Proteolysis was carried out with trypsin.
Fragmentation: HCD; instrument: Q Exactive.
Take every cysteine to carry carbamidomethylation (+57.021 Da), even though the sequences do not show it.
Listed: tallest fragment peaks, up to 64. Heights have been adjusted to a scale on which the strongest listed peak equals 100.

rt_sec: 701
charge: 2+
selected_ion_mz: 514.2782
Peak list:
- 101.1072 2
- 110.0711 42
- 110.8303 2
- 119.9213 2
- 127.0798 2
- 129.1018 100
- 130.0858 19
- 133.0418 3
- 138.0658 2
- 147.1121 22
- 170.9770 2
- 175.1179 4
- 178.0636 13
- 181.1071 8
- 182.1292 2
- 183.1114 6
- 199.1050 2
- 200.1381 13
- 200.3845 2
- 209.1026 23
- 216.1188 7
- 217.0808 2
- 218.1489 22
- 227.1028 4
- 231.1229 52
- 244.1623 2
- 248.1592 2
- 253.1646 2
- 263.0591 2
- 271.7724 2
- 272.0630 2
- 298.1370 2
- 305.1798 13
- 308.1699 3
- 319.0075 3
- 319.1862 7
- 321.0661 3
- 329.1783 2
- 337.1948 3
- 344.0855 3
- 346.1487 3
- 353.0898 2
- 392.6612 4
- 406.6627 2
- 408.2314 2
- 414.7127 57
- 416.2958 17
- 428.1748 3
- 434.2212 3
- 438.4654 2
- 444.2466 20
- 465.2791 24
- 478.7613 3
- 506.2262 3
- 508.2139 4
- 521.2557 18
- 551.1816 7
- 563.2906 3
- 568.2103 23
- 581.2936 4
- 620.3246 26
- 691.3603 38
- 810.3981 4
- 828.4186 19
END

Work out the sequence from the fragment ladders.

The precursor m/z of 514.2782 at charge 2+ translates to a neutral mass of 1026.542 Da.

y-ion ladder, read starting at the C-terminus, from H2O plus a proton (19.018):
y1 147.1121: +128.0943 = K
y2 248.1592: +101.0471 = T
y3 305.1798: +57.0206 = G
y4 434.2212: +129.0414 = E
y5 521.2557: +87.0345 = S
y6 620.3246: +99.0689 = V
y7 691.3603: +71.0357 = A
y8 828.4186: +137.0583 = H
From the final y ion to the full peptide (MH+): 199.13 = a mass that would fit A + K

b series from the N-terminal end, starting value H+ (1.007):
b2 200.1381: +199.1308 = a mass that would fit A + K
b3 337.1948: +137.0567 = H
b4 408.2314: +71.0366 = A

Partial sequence: <199.1308>HAVSEGTK.

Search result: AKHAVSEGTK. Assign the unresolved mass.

- AK: calculated 199.132, observed 199.1308
Total: 1026.546 Da calculated, 1026.542 Da from the precursor.

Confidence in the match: 99%
Identified fragments: y1-H2O 129.10 | y8^2 414.71 | Imm-H 110.07 | y7 691.36 | y6 620.32 | HA internal 209.10 | y1 147.11 | y8 828.42 | y1-NH3 130.09 | y5 521.26 | y3 305.18 | b2 200.14 | HA-CO internal 181.11 | b3-H2O 319.19 | b2-NH3 183.11 | y8-H2O 810.40 | y4 434.22 | HAV internal 308.17 | b3 337.19 | y9^2 478.76 | y2 248.16 | b4 408.23 | b2-H2O 182.13 | SE internal 217.08 | Imm-K 101.11